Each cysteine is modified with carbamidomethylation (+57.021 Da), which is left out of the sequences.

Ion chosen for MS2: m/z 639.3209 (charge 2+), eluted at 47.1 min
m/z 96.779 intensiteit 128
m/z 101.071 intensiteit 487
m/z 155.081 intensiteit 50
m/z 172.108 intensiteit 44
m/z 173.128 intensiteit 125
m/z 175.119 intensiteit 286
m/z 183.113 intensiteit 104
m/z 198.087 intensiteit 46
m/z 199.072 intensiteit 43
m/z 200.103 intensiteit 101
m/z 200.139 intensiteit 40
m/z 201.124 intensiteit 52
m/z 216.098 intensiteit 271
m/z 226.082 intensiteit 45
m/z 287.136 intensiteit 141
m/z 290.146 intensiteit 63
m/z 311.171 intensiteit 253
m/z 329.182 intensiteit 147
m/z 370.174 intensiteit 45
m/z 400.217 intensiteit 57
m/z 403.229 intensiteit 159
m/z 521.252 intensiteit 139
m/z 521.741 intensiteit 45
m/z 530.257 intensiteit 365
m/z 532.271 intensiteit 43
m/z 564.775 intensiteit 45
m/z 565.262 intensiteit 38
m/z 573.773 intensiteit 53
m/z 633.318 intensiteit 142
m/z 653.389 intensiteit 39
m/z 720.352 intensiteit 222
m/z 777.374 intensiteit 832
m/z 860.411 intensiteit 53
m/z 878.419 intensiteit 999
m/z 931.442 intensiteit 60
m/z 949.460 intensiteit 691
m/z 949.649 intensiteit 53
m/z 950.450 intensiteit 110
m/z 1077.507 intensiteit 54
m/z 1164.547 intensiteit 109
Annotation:
| m/z | ion |
|---|---|
| 101.071 | Imm-Q |
| 172.108 | int(QA-CO) |
| 173.128 | a2 |
| 175.119 | y1 |
| 183.113 | b2-H2O |
| 198.087 | int(SQ-H2O) |
| 200.103 | int(QA) |
| 201.124 | b2 |
| 216.098 | int(SQ) |
| 287.136 | int(SQA) |
| 290.146 | y2 |
| 311.171 | b3-H2O |
| 329.182 | b3 |
| 400.217 | b4 |
| 403.229 | y3 |
| 530.257 | y10-H2O(2+) |
| 532.271 | y4 |
| 573.773 | y11-H2O(2+) |
| 633.318 | y5 |
| 720.352 | y6 |
| 777.374 | y7 |
| 860.411 | y8-H2O |
| 878.419 | y8 |
| 931.442 | y9-H2O |
| 949.460 | y9 |
| 1077.507 | y10 |
| 1164.547 | y11 |
Top hit: ISQATGSTEIDR 99%
Precursor error: +1.0 ppm
Matched intensity: 88%
Bond coverage: 11 of 11
Source protein: Outer membrane protein assembly factor BamB (bamB, P77774)
Protein positions: 232-243
Organism: Escherichia coli
Stretches of unproven order: none

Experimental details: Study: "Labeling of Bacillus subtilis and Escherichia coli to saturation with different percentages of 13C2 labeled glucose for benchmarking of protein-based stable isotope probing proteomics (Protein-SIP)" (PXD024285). The study's record names Escherichia coli and Bacillus subtilis subsp. subtilis 6051-HGW. Conditions of this sample: strain: K12; material: cells; medium: M9 minimal medium with glucose; treatment: glucose-2-13C labeling; dose: 0% 13C2 glucose (natural abundance). Digestion of the proteins employed trypsin. Peptides were fragmented with HCD and the spectra were recorded on Q Exactive Plus.